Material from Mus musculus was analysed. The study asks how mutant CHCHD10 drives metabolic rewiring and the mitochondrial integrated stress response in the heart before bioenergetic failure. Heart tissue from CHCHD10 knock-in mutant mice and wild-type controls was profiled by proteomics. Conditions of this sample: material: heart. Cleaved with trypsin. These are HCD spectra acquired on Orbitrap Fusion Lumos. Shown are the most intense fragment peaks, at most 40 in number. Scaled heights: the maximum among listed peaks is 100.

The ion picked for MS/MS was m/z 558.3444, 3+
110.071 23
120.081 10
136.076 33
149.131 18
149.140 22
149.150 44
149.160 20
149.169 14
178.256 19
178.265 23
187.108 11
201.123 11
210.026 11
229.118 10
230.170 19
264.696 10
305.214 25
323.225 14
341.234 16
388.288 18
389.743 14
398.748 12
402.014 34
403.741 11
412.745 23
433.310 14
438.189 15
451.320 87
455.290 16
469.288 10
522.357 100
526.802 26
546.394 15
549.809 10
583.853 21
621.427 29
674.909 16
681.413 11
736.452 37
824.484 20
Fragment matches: y2 522.357; y1 451.320; y4 736.452; imm Y 136.076; y3 621.427; b6²⁺ 526.802; tag ion 305.214; b4²⁺ 412.745; b4 824.484; b2 546.394; b1 433.310; internal DI-CO 201.123; b4-H2O²⁺ 403.741; b5²⁺ 469.288; internal DI 229.118; b2-H2O²⁺ 264.696
Ranking:
1. (+304.21)-KLYDIDVAK(+304.21) | 60%
2. K(+304.21)LYDIDVAK(+304.21) | 30%
The peaks do not settle the modification site.
Protein's organism: Mus musculus